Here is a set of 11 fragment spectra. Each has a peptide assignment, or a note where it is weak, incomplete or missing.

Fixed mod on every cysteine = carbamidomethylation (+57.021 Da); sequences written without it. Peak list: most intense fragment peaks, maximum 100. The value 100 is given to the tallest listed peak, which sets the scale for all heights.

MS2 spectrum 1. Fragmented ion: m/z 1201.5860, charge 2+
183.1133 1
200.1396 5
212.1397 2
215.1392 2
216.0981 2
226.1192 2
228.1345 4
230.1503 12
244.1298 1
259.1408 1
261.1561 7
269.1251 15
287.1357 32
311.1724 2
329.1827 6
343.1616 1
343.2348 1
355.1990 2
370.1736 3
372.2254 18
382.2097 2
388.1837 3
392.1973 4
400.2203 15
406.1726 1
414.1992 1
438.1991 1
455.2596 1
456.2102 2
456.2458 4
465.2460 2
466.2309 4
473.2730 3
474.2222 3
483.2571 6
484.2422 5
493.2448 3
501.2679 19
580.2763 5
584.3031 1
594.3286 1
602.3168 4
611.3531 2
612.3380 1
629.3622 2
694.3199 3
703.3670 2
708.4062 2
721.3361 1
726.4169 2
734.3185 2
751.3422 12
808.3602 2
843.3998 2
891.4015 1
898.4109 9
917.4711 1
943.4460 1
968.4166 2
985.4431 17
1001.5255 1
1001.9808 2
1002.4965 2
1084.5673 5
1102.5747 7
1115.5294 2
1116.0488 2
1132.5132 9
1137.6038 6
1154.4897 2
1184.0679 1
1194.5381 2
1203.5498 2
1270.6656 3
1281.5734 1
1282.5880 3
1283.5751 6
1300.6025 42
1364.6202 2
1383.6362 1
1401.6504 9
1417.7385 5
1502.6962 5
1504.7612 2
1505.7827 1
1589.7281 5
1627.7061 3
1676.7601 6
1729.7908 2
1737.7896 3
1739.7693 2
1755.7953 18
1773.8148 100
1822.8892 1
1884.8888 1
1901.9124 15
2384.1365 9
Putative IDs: {"ATNITKPSSTTPAFSFGNSTMNK": 0.99}
PTMs: none | Observed mass: 2401.157 Da
Assigned peaks: 200.14 int. NI-28; 212.14 int. TK-18; 215.14 int. IT; 216.10 int. TN; 228.13 int. NI; 230.15 int. TK; 244.13 y2-17; 259.14 a3; 261.16 y2; 269.13 b3-18; 287.14 b3; 311.17 int. TNI-18; 329.18 int. TNI; 343.23 int. ITK; 372.23 a4; 382.21 b4-18; 392.20 y3; 400.22 b4; 406.17 int. SFGN; 473.27 a5; 474.22 int. PSSTT; 483.26 b5-18; 484.24 b5-17; 493.24 y4; 501.27 b5; 580.28 y5; 611.35 b6-18; 612.34 b6-17; 629.36 b6; 694.32 y6; 708.41 b7-18; 726.42 b7; 734.32 y7-17; 751.34 y7; 898.41 y8; 968.42 y9-17; 985.44 y9; 1001.53 b10; 1001.98 y19^2; 1084.57 b11-18; 1102.57 b11; 1132.51 y10; 1203.55 y11; 1270.67 b13; 1282.59 y12-18; 1283.58 y12-17; 1300.60 y12; 1383.64 y13-18; 1401.65 y13; 1417.74 b14; 1502.70 y14; 1504.76 b15; 1589.73 y15; 1676.76 y16; 1755.80 y17-18; 1773.81 y17; 1822.89 b18; 1884.89 y18-17; 1901.91 y18

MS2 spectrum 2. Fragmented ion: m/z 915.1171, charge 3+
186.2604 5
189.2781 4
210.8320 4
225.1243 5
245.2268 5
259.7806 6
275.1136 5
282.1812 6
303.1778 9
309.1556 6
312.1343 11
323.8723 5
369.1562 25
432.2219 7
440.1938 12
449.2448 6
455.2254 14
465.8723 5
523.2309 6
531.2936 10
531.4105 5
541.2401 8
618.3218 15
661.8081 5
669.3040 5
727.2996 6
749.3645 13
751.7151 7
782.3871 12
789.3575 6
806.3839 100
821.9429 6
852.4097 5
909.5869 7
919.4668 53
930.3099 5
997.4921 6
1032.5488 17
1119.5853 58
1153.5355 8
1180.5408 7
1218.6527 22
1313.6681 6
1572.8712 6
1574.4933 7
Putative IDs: {"(fo)-WPGATQIQNEDGSLVSLIGMSVEQR": 0.90}
PTMs: formylation on the N-terminus | Observed mass: 2742.329 Da
Assigned peaks: 303.18 y2; 312.13 b2; 369.16 b3; 432.22 y3; 440.19 b4; 455.23 int. PGATQ; 523.23 b5-18; 531.29 y4; 541.24 b5; 618.32 y5; 669.30 b6; 749.36 y6; 782.39 b7; 789.36 y7-17; 806.38 y7; 919.47 y8; 1032.55 y9; 1119.59 y10; 1153.54 b10; 1218.65 y11

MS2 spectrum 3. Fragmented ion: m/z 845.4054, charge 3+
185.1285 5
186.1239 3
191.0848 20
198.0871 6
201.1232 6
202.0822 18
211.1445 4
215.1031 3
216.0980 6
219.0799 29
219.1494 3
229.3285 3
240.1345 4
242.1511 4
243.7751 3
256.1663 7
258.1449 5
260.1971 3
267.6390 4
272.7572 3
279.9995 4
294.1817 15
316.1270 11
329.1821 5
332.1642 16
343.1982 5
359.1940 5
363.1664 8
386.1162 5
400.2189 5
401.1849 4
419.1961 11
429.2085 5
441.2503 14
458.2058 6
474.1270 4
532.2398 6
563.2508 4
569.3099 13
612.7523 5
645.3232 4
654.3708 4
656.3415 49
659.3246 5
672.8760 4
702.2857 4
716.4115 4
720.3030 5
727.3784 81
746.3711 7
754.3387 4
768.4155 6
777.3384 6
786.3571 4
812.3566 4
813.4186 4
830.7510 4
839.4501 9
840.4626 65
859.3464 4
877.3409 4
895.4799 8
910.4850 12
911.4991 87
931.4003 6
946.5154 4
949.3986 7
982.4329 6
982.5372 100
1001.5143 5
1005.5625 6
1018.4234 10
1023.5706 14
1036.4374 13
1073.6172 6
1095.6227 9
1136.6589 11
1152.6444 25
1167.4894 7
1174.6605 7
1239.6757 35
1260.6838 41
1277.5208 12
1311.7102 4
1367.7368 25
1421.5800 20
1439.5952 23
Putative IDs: {"SMLSGSGGGSQSMGASGLAALASQFFK": 0.99}
PTMs: none | Observed mass: 2533.194 Da
Assigned peaks: 185.13 int. LA; 191.08 a2; 198.09 int. SQ-18; 201.12 int. LS; 202.08 int. GSG; 216.10 int. SQ; 219.08 b2; 240.13 int. LSG-18; 242.15 int. GLA; 256.17 int. LAA; 258.14 int. LSG; 294.18 y2; 329.18 int. ASGL; 332.16 b3; 343.20 int. ALAS; 363.17 int. SQF; 400.22 int. LASQ; 401.18 b4-18; 419.20 b4; 441.25 y3; 458.21 b5-18; 563.25 b6; 569.31 y4; 656.34 y5; 727.38 y6; 840.46 y7; 911.50 y8; 931.40 b11-18; 949.40 b11; 982.54 y9; 1018.42 b12-18; 1036.44 b12; 1095.62 y10; 1152.64 y11; 1167.49 b13; 1239.68 y12; 1277.52 b15-18; 1367.74 y14; 1421.58 b17-18; 1439.60 b17

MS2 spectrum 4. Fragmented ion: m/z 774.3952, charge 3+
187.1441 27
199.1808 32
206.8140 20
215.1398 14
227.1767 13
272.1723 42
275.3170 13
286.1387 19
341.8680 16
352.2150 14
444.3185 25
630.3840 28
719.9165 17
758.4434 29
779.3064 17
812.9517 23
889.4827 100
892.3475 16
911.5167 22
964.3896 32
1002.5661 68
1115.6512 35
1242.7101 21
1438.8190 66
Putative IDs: {"N(deam)GFMEAQGAGIQIIMQADLALK as its M+1 isotope": 0.85, "NGFMEAQ(deam)GAGIQIIMQADLALK as its M+1 isotope": 0.05}
PTMs: deamidation on N1 | Observed mass: 2320.164 Da (M+1 peak)
Assigned peaks under the best match: 199.18 int. II-28; 227.18 int. II; 444.32 y4; 630.38 y6; 758.44 y7; 779.31 b7; 889.48 y8; 964.39 b10; 1002.57 y9; 1115.65 y10

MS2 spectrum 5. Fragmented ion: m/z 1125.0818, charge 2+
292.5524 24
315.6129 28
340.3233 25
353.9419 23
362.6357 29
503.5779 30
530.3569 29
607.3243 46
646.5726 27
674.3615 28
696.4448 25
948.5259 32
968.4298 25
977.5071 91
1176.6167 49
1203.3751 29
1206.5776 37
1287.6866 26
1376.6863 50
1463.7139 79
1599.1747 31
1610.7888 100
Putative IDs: {"GLLNQLFSGLNDPTATPFTSR": 0.90}
PTMs: none | Observed mass: 2248.149 Da
Assigned peaks: 607.32 y5; 977.51 y9; 1206.58 y11; 1376.69 y13; 1463.71 y14; 1610.79 y15

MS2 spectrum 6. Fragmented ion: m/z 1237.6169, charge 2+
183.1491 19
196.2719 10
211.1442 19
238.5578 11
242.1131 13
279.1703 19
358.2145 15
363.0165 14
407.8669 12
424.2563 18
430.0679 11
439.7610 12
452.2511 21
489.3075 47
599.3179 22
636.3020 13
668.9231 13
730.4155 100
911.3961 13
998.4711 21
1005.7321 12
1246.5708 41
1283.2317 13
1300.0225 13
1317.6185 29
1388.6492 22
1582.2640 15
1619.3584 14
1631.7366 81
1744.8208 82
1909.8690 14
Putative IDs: {"EEDFIALYHQAANEIPGSPIFI": 0.90}
PTMs: none | Observed mass: 2473.219 Da
Assigned peaks: 183.15 int. IP-28; 211.14 int. IP; 242.11 int. PGS; 279.17 y2; 358.21 int. PIF; 452.25 int. PGSPI; 489.31 y4; 599.32 int. PGSPIF; 730.42 y7; 1246.57 b10; 1317.62 b11; 1388.65 b12; 1631.74 b14; 1744.82 b15

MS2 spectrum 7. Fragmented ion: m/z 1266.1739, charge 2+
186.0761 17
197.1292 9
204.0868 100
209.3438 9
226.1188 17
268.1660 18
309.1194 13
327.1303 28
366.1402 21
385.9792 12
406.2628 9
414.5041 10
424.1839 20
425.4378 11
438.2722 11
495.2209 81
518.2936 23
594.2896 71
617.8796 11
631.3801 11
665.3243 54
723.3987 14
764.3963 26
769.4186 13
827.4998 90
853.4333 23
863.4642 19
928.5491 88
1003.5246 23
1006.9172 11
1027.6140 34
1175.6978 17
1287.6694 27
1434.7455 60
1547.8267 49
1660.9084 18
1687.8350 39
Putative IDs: {"EPLTTTDLILFANVYALNSSLVH": 0.90}
PTMs: none | Observed mass: 2530.333 Da
Assigned peaks: 769.42 y7; 853.43 b8-18; 1003.52 y9; 1287.67 y12; 1434.75 y13; 1547.83 y14; 1660.91 y15

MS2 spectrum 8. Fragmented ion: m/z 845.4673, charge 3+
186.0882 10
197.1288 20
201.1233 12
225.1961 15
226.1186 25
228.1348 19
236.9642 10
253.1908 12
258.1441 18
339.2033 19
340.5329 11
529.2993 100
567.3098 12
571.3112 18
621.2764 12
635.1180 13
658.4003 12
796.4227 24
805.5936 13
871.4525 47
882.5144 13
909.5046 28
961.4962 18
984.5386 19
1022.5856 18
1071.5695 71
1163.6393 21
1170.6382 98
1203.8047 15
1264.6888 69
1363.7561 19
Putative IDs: {"DKLVDPQLIANGVVSLDNLPGVEK as its M+1 isotope": 0.90}
PTMs: none | Observed mass: 2533.380 Da (M+1 peak)
Assigned peaks: 186.09 int. AN; 201.12 int. SL; 226.12 b2-18; 228.13 int. NL; 258.14 y2-18; 339.20 b3-18; 529.30 y5; 571.31 b5; 796.42 b7; 871.45 y8; 909.50 b8; 984.54 y9; 1022.59 b9; 1071.57 y10; 1170.64 y11; 1264.69 b12; 1363.76 b13

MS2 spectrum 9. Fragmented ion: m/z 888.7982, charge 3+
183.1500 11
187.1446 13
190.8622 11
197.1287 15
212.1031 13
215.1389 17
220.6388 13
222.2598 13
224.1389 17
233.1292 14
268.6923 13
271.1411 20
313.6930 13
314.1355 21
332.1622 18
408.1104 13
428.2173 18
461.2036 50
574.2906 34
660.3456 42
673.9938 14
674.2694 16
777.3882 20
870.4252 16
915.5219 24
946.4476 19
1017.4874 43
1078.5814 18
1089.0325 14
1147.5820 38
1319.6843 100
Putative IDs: {"NGVEFLDLELTLPTDIQYEVINK as its M+1 isotope": 0.60}
Observed mass: 2663.373 Da (M+1 peak)
Assigned peaks: 271.14 b3; 314.14 int. PTD; 660.35 b6; 870.43 b8-18; 1017.49 b9; 1319.68 y11

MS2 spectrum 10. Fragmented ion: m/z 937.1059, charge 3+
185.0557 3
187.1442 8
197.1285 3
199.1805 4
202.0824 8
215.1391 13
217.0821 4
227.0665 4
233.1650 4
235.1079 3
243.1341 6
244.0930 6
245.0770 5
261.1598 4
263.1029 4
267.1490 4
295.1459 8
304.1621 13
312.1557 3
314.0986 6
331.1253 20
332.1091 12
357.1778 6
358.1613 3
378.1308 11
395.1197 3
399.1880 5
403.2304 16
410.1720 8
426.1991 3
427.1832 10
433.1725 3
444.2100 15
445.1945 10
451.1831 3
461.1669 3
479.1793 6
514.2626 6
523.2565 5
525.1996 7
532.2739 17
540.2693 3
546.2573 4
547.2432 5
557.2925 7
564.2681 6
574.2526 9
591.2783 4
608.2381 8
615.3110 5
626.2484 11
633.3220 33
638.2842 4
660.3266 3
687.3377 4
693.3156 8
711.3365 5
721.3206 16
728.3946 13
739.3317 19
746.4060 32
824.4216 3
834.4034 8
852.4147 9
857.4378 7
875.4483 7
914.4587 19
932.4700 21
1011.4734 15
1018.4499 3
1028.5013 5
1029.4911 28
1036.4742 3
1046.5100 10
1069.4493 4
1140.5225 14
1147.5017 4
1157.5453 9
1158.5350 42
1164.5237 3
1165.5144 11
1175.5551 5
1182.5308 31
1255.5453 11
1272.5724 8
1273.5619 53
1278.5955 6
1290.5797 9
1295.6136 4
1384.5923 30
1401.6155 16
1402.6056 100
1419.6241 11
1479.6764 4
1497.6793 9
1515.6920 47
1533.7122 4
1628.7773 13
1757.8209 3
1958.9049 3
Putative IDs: unassigned
Observed mass: 2808.296 Da

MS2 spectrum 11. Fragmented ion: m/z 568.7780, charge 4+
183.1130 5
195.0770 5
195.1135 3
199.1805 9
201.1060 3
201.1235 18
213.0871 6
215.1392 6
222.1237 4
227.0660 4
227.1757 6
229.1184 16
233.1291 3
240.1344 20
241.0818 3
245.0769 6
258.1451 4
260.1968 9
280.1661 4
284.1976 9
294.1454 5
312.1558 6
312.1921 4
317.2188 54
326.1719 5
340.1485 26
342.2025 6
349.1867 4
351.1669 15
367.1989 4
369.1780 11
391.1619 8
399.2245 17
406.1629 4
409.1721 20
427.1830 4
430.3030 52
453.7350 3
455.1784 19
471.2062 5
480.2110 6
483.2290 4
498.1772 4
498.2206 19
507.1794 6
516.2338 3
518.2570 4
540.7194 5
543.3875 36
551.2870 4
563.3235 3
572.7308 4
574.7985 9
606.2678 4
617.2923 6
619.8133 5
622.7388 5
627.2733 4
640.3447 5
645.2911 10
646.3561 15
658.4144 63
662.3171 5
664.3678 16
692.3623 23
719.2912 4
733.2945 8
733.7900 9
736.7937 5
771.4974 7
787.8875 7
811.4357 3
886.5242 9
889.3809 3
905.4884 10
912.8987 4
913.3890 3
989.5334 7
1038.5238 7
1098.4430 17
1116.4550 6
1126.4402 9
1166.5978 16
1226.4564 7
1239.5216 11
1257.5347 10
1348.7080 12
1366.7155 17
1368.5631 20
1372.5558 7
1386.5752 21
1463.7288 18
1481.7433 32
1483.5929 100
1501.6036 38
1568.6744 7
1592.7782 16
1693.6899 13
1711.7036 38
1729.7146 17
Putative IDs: {"EKEEFQDSILEDLDLLGIK plus a calcium ion in place of two protons (+37.947 Da), site not determined": 0.90}
Observed mass: 2271.083 Da
Assigned peaks: 183.11 int. SI-18; 199.18 int. IL-28; 201.12 int. SI; 227.18 int. IL; 229.12 int. DL; 240.13 b2-18; 258.15 b2; 260.20 y2; 284.20 int. LLG; 317.22 y3; 342.20 int. LDL; 369.18 b3-18; 391.16 int. FQD; 399.22 int. DLLG; 406.16 int. EEF; 430.30 y4; 498.22 b4-18; 516.23 b4; 518.26 y9-18^2; 543.39 y5; 574.80 y10-18^2; 640.34 y11^2; 645.29 b5-18; 658.41 y6; 771.50 y7; 886.52 y8; 912.90 b15-18^2; 913.39 b15-17^2; 1166.60 y10; 1348.71 y12-18; 1366.72 y12; 1368.56 b11-18; 1386.58 b11; 1463.73 y13-18; 1481.74 y13; 1483.59 b12-18; 1501.60 b12; 1592.78 y14-17; 1711.70 b14-18; 1729.71 b14

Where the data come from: Sample origin: Saccharomyces cerevisiae. Digested with trypsin. Spectra from Orbitrap Fusion Lumos. These are deconvoluted peaks, so an ion of higher charge, the precursor included, can appear at its 1+ m/z.